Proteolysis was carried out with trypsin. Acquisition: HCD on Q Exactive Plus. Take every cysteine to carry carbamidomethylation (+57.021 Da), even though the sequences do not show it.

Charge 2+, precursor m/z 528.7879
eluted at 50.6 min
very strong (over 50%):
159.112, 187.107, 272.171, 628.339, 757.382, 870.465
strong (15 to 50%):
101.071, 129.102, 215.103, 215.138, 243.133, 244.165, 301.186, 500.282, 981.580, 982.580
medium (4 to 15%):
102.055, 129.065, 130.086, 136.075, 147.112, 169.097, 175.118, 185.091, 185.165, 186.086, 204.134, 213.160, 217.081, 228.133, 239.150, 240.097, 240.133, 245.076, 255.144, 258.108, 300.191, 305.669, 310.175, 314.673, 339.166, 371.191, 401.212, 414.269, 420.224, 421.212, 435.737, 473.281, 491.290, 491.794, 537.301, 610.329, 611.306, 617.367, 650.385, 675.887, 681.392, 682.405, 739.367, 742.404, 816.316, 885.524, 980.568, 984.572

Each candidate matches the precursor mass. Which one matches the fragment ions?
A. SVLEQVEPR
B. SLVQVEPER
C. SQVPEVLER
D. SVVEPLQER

A: SVLEQVEPR. b and y ion matches: 11 for A, 4 for B, 2 for C and 4 for D.

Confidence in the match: near certain, 99%
Peak labels: 101.07 -> immonium Q | 102.06 -> immonium E | 159.11 -> a(2) | 169.10 -> b(2)-H2O | 175.12 -> y(1) | 185.17 -> internal-VL-CO | 187.11 -> b(2) | 213.16 -> internal-VL | 215.14 -> internal-LE-CO | 228.13 -> internal-QV | 240.10 -> internal-EQ-H2O | 243.13 -> internal-LE | 255.14 -> y(2)-NH3 | 258.11 -> internal-EQ | 272.17 -> y(2) | 300.19 -> b(3) | 305.67 -> y(5)-H2O(2+) | 314.67 -> y(5)(2+) | 371.19 -> internal-LEQ | 401.21 -> y(3) | 435.74 -> y(7)(2+) | 500.28 -> y(4) | 610.33 -> y(5)-H2O | 628.34 -> y(5) | 739.37 -> y(6)-H2O | 757.38 -> y(6) | 870.47 -> y(7)